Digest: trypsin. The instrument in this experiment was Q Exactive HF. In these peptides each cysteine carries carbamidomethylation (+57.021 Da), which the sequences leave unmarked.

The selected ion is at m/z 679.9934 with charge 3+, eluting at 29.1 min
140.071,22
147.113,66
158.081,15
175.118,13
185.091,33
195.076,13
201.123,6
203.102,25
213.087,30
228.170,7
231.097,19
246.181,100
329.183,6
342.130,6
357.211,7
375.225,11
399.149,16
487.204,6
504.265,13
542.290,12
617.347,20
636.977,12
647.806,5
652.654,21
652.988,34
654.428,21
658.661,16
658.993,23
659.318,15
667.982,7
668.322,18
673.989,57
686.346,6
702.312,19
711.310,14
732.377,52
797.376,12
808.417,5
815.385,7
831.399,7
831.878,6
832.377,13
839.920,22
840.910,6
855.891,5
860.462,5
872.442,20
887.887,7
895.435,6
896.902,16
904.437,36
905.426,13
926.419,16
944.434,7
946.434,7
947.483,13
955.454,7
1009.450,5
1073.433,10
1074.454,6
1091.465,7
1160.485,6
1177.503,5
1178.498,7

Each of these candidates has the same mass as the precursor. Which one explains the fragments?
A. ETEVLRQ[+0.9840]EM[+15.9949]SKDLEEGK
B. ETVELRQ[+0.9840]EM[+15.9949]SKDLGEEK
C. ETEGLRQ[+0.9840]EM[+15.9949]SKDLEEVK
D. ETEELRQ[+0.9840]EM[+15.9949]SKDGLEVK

ETEGLRQ[+0.9840]EM[+15.9949]SKDLEEVK, listed as C.

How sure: 0.98
Explained peaks: y1 (147.113), a2 (203.102), b2-H2O (213.087), y2-H2O (228.170), b2 (231.097), y2 (246.181), b3-H2O (342.130), y3-H2O (357.211), y3 (375.225), b4-H2O (399.149), int DLEE (487.204), y4 (504.265), y5 (617.347), y16+++ (636.977), p-CH4SO+++ (658.661), p-CH4SO+++ M+1 (658.993), p-H2O+++ (673.989), b6 (686.346), b12-H2O++ (702.312), b12++ (711.310), y6 (732.377), b7-H2O (797.376), b7 (815.385), y14-NH3++ (831.399), b14++ (832.377), y14++ (839.920), y7 (860.462), y15-CH4SO++ (872.442), b15-H2O++ (887.887), y15-H2O++ (895.435), b15++ (896.902), y15++ (904.437), b8-H2O (926.419), b8 (944.434), b16++ (946.434), b9 (1091.465), b10-H2O (1160.485), b10 (1178.498)